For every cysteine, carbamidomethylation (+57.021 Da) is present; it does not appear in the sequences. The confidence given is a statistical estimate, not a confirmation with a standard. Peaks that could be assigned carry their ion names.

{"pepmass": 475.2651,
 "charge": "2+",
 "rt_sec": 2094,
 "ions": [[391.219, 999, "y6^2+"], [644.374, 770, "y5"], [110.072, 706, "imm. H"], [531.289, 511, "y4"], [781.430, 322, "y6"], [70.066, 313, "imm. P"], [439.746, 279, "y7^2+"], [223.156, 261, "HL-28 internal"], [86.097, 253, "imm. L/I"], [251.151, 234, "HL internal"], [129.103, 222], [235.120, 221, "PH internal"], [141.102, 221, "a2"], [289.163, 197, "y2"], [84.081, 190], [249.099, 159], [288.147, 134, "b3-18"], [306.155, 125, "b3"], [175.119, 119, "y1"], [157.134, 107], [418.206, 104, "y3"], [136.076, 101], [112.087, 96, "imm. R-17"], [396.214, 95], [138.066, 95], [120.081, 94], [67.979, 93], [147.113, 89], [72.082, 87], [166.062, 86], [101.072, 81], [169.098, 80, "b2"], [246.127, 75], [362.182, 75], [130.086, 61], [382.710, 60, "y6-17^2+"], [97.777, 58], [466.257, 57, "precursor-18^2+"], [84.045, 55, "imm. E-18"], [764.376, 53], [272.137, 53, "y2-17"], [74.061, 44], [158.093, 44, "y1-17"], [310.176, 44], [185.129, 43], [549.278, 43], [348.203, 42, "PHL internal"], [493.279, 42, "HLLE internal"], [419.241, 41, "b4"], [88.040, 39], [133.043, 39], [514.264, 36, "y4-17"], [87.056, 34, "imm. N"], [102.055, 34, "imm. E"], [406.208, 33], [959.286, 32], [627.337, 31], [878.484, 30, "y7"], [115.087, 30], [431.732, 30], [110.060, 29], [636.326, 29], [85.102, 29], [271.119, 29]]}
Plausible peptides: {"APHLLENR": "very high, 99%"}
PTMs: none
Elemental formula: C41H68N14O12
Theoretical neutral mass: 948.5141 Da
Precursor mass error: +1.6 ppm
Bond coverage: 7 of 7
Measured neutral mass: 948.516 Da
Residues the ladder does not order: none

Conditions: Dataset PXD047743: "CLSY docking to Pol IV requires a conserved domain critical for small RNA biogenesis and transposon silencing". Species of origin: Arabidopsis thaliana. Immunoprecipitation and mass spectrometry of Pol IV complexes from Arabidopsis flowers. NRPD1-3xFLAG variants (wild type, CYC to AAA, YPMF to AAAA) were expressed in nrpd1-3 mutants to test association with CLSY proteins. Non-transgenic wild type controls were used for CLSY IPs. Flower tissue immunoprecipitation, methanol/ammonium acetate precipitation, reduction, alkylation, trypsin digestion; Easy-nanoLC-1000 coupled to Q-Exactive Plus, data-dependent acquisition, 160 min gradient. The peptides result from digestion with trypsin.